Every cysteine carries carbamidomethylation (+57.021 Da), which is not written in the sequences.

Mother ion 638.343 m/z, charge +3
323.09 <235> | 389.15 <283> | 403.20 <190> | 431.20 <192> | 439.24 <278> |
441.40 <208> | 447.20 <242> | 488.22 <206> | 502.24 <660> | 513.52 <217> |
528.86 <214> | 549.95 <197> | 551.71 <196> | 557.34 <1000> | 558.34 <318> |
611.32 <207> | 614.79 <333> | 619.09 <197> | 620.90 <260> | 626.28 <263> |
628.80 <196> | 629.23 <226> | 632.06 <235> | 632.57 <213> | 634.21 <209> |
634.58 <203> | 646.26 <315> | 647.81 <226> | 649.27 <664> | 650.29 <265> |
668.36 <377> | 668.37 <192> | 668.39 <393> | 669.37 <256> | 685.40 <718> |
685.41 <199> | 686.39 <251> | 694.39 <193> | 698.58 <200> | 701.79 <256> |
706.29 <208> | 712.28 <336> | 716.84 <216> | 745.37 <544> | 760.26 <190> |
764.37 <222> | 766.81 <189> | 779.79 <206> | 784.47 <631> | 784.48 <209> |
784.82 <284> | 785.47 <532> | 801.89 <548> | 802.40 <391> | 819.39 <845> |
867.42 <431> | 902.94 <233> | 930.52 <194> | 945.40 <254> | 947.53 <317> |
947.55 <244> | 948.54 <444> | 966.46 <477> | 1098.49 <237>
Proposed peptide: LAM[Oxidation]VAM[Oxidation]LGFYVQPLVTK - secure, 99%
Chemical formula: C89H145N19O23S2
Calculated monoisotopic mass: 1912.0202 Da
Share of listed intensity explained: 36%
Backbone bonds with an ion: 8 of 16
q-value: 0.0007
Order not shown by the fragments: L1-V4, L7-G8, P13-K17
Peak assignments:
403.20,a4
431.20,b4
502.24,b5
557.34,y5
558.34,y5 iso1
614.79,b11^2+
649.27,b6
650.29,b6 iso1
668.37,y6-17
685.40,y6
706.29,y12^2+
784.47,y7
819.39,b8
930.52,y8-17
947.53,y8
966.46,b9

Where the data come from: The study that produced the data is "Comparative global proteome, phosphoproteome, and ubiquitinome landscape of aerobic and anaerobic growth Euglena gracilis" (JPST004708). The sample under study is from Euglena gracilis. Conditions of this sample: strain: NIES-48; material: cells; treatment: aerobic; medium: nitrogen-free modified Cramer-Myers medium pH 3.5; extract: K-epsilon-GG ubiquitin remnant peptide enrichment; method: timsTOF HT, 60 min gradient, DDA. Proteolysis was carried out with trypsin. Fragment masses are of low resolution, good to about 0.5 m/z.